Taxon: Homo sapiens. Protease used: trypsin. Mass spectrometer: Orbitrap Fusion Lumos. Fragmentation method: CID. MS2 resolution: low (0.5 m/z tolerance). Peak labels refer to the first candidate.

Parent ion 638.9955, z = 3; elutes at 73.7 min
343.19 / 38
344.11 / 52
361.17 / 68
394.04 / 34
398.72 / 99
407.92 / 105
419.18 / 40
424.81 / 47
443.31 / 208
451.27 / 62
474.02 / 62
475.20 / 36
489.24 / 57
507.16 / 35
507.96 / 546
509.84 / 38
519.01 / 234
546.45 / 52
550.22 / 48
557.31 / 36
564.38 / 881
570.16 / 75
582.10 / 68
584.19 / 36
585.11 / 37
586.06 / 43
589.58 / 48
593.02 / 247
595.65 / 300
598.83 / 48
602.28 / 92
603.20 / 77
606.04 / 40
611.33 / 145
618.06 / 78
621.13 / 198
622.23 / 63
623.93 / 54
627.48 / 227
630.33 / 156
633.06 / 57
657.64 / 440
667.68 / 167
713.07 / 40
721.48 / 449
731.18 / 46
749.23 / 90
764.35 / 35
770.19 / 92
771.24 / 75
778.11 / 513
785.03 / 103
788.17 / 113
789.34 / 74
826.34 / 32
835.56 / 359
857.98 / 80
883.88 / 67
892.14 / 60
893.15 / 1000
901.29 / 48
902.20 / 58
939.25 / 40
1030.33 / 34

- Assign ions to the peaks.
  361.17 y(3) +DNL | 602.28 y(5) +QI | 788.17 y(7) +GE | 407.92 b(5)^2 | 443.31 b(6)^2 +A | 507.96 b(7)^2 +E | 564.38 b(8)^2 +L | 593.02 b(9)^2 +G | 657.64 b(10)^2 +E | 721.48 b(11)^2 +Q | 778.11 b(12)^2 +I | 835.56 b(13)^2 +D | 343.19 y(3)-H2O | 789.34 y(7) iso1

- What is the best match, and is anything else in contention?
  (tmtpro)-HADSVAELGEQIDNL [99%]